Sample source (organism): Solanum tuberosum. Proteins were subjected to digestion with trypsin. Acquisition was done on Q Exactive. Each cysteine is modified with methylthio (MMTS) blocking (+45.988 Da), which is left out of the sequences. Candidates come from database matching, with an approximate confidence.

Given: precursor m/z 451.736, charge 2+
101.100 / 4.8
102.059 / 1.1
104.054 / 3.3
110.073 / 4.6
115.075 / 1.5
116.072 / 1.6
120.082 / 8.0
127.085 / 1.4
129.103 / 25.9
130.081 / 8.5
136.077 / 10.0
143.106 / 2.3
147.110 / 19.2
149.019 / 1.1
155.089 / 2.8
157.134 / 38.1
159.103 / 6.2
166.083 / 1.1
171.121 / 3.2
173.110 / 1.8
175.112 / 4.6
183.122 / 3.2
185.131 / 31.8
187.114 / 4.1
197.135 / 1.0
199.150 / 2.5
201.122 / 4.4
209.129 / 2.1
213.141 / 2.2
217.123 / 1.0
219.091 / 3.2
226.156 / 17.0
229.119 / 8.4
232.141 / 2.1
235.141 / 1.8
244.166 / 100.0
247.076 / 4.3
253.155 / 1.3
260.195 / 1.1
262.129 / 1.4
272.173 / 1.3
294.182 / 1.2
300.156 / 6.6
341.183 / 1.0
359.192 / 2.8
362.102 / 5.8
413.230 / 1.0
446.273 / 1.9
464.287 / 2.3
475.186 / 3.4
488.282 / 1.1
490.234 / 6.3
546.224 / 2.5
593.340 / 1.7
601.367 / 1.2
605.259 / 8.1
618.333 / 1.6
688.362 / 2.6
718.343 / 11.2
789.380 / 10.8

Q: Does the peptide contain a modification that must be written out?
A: Negative.

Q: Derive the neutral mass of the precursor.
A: 901.457 Da, which is the difference m/z − 1.00728 multiplied by 2.

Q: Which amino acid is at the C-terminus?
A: It is lysine (K).

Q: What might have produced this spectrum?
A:
1) IAIDMDPK - 99%

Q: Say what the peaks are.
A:
- y1 +K, 147.110
- y2 +P, 244.166
- y3 +D, 359.192
- y4 +M, 490.234
- y5 +D, 605.259
- y6 +I, 718.343
- y7 +A, 789.380
- b2 +IA, 185.131
- y1-H2O, 129.103
- y2-H2O, 226.156
- y3-H2O, 341.183
- a2, 157.134
- internal ID-CO, 201.122
- internal ID, 229.119
- internal DM, 247.076
- internal AID, 300.156
- internal DMD, 362.102
- internal IDMD, 475.186
- Imm-M, 104.054

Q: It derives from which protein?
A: Peroxidase (KY290_016188, A0ABQ7VUK5), residues 247 to 254.

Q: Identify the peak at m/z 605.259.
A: Peak m/z 605.259 -> y5: the last 5 residues (DMDPK), charge 1+.

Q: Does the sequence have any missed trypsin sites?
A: No missed sites.

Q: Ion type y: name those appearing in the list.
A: y1, y2, y3, y4, y5, y6 and y7.